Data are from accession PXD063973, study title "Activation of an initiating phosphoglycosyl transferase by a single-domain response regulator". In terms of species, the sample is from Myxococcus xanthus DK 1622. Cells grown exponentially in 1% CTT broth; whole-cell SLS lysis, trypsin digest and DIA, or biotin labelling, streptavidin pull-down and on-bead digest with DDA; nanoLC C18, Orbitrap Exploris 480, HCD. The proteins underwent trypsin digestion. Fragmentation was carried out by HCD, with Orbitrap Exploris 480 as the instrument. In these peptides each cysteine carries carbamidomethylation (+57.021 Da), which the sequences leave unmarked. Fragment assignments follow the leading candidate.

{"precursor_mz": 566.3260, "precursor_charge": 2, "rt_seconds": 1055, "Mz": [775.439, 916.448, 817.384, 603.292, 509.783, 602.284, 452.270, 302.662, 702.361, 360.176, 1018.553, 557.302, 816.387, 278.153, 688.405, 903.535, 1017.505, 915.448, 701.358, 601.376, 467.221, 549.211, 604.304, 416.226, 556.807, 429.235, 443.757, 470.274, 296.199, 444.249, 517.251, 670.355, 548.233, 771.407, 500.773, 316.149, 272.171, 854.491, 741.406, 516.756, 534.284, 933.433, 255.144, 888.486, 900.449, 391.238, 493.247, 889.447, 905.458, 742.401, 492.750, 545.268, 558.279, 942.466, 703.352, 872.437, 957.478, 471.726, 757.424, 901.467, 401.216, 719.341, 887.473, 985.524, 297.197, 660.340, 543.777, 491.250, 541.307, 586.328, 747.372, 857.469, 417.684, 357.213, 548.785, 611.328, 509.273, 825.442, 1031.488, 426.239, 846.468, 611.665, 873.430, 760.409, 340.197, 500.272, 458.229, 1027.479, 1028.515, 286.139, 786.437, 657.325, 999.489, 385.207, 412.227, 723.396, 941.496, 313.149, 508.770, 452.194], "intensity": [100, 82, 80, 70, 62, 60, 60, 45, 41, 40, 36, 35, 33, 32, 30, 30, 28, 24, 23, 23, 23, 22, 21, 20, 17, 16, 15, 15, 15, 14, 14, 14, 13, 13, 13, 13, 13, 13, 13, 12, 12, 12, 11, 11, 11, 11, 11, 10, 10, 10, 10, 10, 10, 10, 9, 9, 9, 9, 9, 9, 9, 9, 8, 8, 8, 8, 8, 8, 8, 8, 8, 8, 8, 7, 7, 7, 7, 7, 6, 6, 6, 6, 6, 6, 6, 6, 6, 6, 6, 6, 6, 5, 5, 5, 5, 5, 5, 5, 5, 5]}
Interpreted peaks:
278.153 → y2
391.238 → y3
601.376 → y5
688.405 → y6
775.439 → y7
903.535 → y8
452.270 → y8^2
1018.553 → y9
509.783 → y9^2
357.213 → b3
444.249 → b4
741.406 → b7
854.491 → b8
985.524 → b9
757.424 → y7-18
443.757 → y8-17^2
500.773 → y9-18^2
426.239 → b4-18
723.396 → b7-18
385.207 → int(SSPL)
Potential peptides: {"IDKSSPLLMK": "99%"}
Mass error: +0.5 ppm | Backbone bonds with an ion: 8 of 9 | Organism: Myxococcus xanthus
Looks chimeric with: LTVDVGEGSPR, charge 2, m/z 565.30; its peaks: y2 272.171, y4 416.226, b4 429.235, y5 545.268, y7 701.358, y8 816.387, y9 915.448